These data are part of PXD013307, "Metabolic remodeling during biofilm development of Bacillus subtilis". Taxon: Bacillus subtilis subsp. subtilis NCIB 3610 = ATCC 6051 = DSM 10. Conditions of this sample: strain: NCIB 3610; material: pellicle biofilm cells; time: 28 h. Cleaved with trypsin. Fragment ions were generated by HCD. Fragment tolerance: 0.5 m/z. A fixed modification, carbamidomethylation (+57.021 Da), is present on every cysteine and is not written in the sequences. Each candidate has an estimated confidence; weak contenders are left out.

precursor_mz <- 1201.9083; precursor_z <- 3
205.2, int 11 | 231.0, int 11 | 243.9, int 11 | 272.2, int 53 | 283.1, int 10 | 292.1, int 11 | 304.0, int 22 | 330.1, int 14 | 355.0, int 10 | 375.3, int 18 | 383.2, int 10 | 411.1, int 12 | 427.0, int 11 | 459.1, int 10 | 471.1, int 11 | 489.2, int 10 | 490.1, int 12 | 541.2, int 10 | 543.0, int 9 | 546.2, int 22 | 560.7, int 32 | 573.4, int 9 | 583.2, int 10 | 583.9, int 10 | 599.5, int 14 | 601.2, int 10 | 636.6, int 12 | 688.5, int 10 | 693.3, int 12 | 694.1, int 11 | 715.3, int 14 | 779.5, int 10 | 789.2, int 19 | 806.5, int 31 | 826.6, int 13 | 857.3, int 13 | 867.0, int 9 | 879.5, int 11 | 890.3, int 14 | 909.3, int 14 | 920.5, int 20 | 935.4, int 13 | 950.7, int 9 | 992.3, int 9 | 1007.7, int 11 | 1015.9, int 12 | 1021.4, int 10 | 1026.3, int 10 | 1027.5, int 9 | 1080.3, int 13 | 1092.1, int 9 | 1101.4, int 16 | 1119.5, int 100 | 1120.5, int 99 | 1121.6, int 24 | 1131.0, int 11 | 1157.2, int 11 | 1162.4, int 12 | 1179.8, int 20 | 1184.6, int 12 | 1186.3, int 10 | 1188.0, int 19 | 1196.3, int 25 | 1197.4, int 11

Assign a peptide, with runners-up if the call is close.
FGSTNEMGIFEMREEGLTEVLNPSEIFLEER (very high)

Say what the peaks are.
b2 205.2, b3 292.1, y2 304.0, b5-H2O 489.2, y4 546.2, y9²⁺ 560.7, y5 693.3, y6 806.5, y7 935.4, b18²⁺ 1015.9, y9 1119.5, y19²⁺ 1131.0, b21²⁺ 1186.3